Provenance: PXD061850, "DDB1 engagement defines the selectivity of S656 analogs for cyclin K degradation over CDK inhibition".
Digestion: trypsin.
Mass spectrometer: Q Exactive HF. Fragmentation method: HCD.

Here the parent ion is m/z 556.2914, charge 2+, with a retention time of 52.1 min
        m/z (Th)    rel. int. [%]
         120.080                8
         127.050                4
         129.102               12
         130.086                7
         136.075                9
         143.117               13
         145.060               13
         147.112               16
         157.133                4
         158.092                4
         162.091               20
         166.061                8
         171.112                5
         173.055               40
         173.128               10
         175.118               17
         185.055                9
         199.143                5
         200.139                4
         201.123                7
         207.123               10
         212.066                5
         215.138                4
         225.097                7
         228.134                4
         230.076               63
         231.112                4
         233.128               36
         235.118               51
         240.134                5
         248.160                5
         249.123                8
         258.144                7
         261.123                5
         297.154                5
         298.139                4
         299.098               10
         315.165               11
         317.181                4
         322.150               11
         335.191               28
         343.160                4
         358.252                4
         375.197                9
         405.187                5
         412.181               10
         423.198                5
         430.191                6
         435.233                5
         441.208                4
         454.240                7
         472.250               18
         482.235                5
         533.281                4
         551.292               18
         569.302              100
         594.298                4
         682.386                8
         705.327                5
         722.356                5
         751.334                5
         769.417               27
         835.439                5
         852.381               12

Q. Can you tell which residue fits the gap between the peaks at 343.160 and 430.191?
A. The spacing of 87.031 matches serine (S), whose residue mass is 87.032.

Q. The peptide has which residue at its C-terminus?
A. Lysine, i.e. K.

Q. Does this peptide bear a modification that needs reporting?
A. None.

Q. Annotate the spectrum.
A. y1-H2O = 129.102 | y1-NH3 = 130.086 | int(GL-CO) = 143.117 | a2 = 145.060 | y1 = 147.112 | int(GL) = 171.112 | b2 = 173.055 | int(LS-CO) = 173.128 | int(LS) = 201.123 | int(PH-CO) = 207.123 | b3-H2O = 212.066 | int(HS) = 225.097 | int(GGL) = 228.134 | b3 = 230.076 | int(PH) = 235.118 | int(GLS-H2O) = 240.134 | y2 = 248.160 | int(GLS) = 258.144 | a4 = 315.165 | y3-H2O = 317.181 | int(PHS) = 322.150 | y3 = 335.191 | b4 = 343.160 | b5-H2O = 412.181 | int(PHST) = 423.198 | b5 = 430.191 | int(SIPH) = 435.233 | y4-H2O = 454.240 | y4 = 472.250 | y5-H2O = 551.292 | y5 = 569.302 | y6 = 682.386 | y7 = 769.417

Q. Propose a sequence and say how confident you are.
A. DGGLSIPHSTK
P(correct): 99%

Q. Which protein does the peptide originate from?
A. Large ribosomal subunit protein uL18 (RPL5, P46777), residues 168 to 178.

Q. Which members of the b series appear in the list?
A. b2, b3, b4 and b5.